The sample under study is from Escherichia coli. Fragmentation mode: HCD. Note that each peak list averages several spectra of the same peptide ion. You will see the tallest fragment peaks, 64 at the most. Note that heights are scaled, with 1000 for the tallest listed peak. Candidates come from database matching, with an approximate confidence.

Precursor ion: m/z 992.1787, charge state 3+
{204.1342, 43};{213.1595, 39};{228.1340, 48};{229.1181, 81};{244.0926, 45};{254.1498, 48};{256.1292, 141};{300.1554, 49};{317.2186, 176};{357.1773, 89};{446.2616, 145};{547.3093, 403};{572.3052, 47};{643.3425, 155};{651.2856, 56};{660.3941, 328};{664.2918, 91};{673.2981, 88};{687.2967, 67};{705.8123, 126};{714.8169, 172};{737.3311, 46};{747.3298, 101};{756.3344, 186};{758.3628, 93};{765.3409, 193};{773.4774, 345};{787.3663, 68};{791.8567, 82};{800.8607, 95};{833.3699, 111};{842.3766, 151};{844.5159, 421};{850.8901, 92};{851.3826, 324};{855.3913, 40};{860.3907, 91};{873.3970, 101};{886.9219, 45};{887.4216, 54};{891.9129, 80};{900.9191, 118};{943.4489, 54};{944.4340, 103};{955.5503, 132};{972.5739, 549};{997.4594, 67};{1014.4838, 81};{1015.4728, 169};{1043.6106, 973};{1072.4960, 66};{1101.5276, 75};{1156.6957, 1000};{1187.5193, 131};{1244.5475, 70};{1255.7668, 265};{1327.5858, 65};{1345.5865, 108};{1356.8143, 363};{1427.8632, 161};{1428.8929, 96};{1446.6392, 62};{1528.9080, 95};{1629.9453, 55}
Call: EVASK[+58.0055]ANDAAGDGTTTATVLAQAIITEGLK
Estimated probability: 99%
Modifications: carboxymethylation on K5; Formula: C125H212N34O49; Protein match: Chaperonin GroEL (groEL, P0A6F5); Location: 76-105; Taxon: Escherichia coli; Residues the ladder does not order: E1-V2, S4-N7, T16-A17, G28-K30
Peaks accounted for:
| m/z | ion |
|---|---|
| 213.1595 | internal-VL |
| 229.1181 | b2 |
| 244.0926 | internal-AGD |
| 300.1554 | b3 |
| 317.2186 | y3 |
| 446.2616 | y4 |
| 547.3093 | y5 |
| 660.3941 | y6 |
| 664.2918 | b14-H2O²⁺ |
| 673.2981 | b14²⁺ |
| 714.8169 | b15-H2O²⁺ |
| 758.3628 | b7 |
| 765.3409 | b16-H2O²⁺ |
| 773.4774 | y7 |
| 800.8607 | b17-H2O²⁺ |
| 844.5159 | y8 |
| 851.3826 | b18-H2O²⁺ |
| 855.3913 | b8-H2O |
| 860.3907 | b18²⁺ |
| 873.3970 | b8 |
| 900.9191 | b19-H2O²⁺ |
| 944.4340 | b9 |
| 955.5503 | y9-NH3 |
| 972.5739 | y9 |
| 997.4594 | b10-H2O |
| 1015.4728 | b10 |
| 1043.6106 | y10 |
| 1072.4960 | b11 |
| 1101.5276 | b23²⁺ |
| 1156.6957 | y11 |
| 1187.5193 | b12 |
| 1244.5475 | b13 |
| 1255.7668 | y12 |
| 1327.5858 | b14-H2O |
| 1345.5865 | b14 |
| 1356.8143 | y13 |
| 1446.6392 | b15 |
| 1528.9080 | y15 |
| 1629.9453 | y16 |